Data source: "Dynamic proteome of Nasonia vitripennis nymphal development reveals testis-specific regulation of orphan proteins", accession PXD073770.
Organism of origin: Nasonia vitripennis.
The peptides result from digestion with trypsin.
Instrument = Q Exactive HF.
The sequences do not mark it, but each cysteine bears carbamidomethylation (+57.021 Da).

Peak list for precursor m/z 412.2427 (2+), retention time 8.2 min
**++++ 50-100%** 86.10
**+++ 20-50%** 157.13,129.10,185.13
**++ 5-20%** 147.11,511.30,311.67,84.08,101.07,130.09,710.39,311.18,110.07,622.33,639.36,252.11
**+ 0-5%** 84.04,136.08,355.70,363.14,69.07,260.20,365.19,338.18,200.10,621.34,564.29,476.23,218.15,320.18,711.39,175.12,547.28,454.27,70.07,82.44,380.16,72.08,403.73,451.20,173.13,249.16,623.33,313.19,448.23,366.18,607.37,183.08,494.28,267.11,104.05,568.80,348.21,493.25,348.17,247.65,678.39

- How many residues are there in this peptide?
  8 amino acid residues.

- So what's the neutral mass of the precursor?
  Take the m/z, subtract 1.00728, multiply what remains by 2, and you get 822.471 Da.

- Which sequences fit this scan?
  IAQGGHIK
Estimated probability: 0.99

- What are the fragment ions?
  84.04 is Q-NH3 immonium; 84.08 is K-NH3 immonium; 86.10 is L/I immonium; 101.07 is Q immonium; 110.07 is H immonium; 129.10 is y1-H2O; 130.09 is y1-NH3; 147.11 is y1; 157.13 is a2; 185.13 is b2; 200.10 is internal-AQ; 252.11 is internal-GGH; 260.20 is y2; 311.67 is y6-NH3²⁺; 313.19 is b3; 320.18 is y6²⁺; 355.70 is y7²⁺; 365.19 is internal-GGHI; 403.73 is p-NH3²⁺; 454.27 is y4; 511.30 is y5; 564.29 is b6; 622.33 is y6-NH3; 639.36 is y6; 710.39 is y7

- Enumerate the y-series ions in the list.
  y1, y2, y4, y5, y6 and y7.

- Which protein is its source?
  Diacylglycerol kinase (A0A7M7Q4H7), residues 941 to 948; number of other genes with the same peptide: 4.

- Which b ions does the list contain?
  b2, b3 and b6.